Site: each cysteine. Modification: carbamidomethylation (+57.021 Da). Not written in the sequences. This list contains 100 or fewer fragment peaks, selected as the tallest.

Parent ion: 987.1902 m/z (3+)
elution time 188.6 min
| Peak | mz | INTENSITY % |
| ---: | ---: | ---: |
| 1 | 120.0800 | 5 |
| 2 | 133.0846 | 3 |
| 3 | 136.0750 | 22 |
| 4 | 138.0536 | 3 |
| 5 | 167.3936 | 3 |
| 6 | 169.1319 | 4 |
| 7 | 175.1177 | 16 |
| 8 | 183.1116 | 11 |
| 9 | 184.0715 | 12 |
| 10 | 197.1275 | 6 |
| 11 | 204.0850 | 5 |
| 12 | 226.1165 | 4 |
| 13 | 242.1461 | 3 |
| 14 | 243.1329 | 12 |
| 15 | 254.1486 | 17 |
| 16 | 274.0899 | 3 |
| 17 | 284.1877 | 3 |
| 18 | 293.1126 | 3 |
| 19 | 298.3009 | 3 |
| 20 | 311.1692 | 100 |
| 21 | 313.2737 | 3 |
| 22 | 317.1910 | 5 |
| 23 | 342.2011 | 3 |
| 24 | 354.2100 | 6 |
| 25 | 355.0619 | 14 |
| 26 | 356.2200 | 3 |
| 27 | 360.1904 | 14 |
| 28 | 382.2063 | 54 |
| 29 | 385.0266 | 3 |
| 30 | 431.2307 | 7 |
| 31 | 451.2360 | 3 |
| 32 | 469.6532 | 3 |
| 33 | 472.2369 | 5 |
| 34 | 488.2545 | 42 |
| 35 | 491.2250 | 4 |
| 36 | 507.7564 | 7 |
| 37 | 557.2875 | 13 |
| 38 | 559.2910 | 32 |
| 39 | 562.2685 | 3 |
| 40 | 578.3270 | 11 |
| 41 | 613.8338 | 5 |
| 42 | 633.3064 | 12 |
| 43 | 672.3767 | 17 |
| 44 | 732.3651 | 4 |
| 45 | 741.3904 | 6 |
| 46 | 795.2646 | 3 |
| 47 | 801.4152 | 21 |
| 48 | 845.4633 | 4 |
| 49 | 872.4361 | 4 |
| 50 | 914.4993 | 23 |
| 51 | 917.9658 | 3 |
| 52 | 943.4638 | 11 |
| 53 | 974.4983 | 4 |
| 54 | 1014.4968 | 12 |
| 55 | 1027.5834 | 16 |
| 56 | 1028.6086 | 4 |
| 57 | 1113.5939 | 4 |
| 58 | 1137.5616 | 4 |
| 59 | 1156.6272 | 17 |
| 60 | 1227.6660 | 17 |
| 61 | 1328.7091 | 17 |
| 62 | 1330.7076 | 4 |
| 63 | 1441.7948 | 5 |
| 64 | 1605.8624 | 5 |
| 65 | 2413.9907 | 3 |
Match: (+26)-VGAGAPVYMAAVLEYLTAEILELAGNAAR [probable, 90%]
Monoisotopic mass: 2958.5525 Da
Matched intensity: 79%
Bonds covered: 22 of 28
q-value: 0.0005
Order taken from the database: V1-G2, P6-V7, V12-Y15
Fragment matches: 136.0750 -> immonium Y | 169.1319 -> int. PV-CO | 175.1177 -> y1 | 183.1116 -> b2 | 197.1275 -> int. PV | 226.1165 -> int. GAP | 242.1461 -> int. AAV | 243.1329 -> int. LE | 254.1486 -> b3 | 293.1126 -> int. EY | 311.1692 -> b4 | 317.1910 -> y3 | 342.2011 -> int. VLE | 354.2100 -> a5 | 360.1904 -> int. PVY | 382.2063 -> b5 | 431.2307 -> y4 | 488.2545 -> y5 | 559.2910 -> y6 | 562.2685 -> int. PVYMA | 578.3270 -> b7 | 633.3064 -> int. PVYMAA | 672.3767 -> y7 | 741.3904 -> b8 | 801.4152 -> y8 | 872.4361 -> b9 | 914.4993 -> y9 | 943.4638 -> b10 | 1014.4968 -> b11 | 1027.5834 -> y10 | 1156.6272 -> y11 | 1227.6660 -> y12 | 1328.7091 -> y13 | 1441.7948 -> y14

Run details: organism=Homo sapiens. Conditions of this sample: strain: LN308 glioblastoma cell line; material: conditioned medium (secretome); medium: serum-free DMEM; extract: ethanol-precipitated proteins, tryptic digest. The proteins were cleaved with trypsin. Setup: Q Exactive, HCD.